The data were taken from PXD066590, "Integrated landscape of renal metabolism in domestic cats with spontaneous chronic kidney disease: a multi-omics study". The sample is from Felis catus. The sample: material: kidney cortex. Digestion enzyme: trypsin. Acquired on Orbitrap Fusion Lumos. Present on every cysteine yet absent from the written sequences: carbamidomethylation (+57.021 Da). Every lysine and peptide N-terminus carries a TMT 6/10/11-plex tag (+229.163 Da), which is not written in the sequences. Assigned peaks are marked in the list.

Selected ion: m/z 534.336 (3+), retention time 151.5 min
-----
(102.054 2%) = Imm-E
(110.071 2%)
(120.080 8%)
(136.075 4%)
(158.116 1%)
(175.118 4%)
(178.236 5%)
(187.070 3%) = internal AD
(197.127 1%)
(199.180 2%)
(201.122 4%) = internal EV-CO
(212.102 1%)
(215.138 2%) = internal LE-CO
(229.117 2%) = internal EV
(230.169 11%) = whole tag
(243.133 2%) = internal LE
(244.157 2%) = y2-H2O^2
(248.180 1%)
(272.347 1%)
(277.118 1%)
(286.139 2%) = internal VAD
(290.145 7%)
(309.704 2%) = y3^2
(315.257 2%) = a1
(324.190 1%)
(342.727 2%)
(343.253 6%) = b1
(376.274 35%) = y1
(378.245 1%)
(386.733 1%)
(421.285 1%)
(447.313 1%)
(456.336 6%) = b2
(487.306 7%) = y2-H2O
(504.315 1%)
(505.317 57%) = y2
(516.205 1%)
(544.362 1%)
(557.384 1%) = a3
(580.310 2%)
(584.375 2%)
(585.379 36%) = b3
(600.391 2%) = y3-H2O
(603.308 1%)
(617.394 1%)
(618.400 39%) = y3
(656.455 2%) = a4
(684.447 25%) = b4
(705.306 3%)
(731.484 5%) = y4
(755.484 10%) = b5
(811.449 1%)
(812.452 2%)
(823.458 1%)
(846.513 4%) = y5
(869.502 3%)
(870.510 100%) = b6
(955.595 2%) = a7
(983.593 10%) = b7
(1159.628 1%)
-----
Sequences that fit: {"LLEVADILEK": "high, 99%"}
Mods: only the fixed ones
Molecular formula: C68[13C]8H131N13[15N]2O21
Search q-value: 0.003
From protein: GrpE protein homolog (GRPEL1, A0ABI7ZW97)
Protein positions: 111-120
Measured neutral mass: 1599.986 Da
Peptide ends: one end was not made by the enzyme